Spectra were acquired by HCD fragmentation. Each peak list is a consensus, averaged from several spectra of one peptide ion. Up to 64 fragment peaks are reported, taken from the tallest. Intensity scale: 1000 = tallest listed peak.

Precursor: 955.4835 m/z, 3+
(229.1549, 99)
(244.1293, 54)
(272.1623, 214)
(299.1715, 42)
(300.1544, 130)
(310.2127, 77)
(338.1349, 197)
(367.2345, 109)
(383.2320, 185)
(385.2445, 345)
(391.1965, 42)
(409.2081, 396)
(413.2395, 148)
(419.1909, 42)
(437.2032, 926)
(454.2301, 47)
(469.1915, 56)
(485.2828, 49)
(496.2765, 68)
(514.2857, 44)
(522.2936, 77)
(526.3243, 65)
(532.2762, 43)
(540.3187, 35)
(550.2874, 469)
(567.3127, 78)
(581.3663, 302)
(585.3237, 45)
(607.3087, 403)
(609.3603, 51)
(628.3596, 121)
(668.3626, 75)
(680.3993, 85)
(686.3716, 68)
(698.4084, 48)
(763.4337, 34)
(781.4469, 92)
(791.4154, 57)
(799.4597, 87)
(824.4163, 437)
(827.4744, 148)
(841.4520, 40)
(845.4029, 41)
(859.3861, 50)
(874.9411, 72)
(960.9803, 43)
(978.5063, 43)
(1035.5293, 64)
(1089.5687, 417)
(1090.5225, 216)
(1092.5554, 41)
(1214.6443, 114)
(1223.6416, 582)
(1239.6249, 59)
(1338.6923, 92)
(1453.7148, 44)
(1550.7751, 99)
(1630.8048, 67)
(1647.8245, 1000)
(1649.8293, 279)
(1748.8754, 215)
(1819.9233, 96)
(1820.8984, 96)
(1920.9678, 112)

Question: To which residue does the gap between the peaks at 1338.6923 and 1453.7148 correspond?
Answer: For a gap of 115.0225, the match is aspartate (D), with residue mass 115.0269.

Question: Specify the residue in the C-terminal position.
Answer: Residue: arginine (R).

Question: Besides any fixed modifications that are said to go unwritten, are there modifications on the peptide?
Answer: Yes, the peptide has oxidation on M1.

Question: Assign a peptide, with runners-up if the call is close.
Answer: M(ox)DRALDILTATPPDVFNHNLENVPR - 99%

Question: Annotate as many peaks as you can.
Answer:
  485.2828 y4
  841.4520 y7
  978.5063 y8
  1092.5554 y9
  1239.6249 y10
  1338.6923 y11
  1453.7148 y12
  1550.7751 y13
  1647.8245 y14
  824.4163 y14++
  1748.8754 y15
  874.9411 y15++
  1819.9233 y16
  1920.9678 y17
  960.9803 y17++
  1223.6416 y22++
  1630.8048 y14-NH3
  1214.6443 y22-H2O++
  300.1544 internal ALD
  409.2081 internal PPDV
  413.2395 internal ALDI
  1820.8984 y16 iso1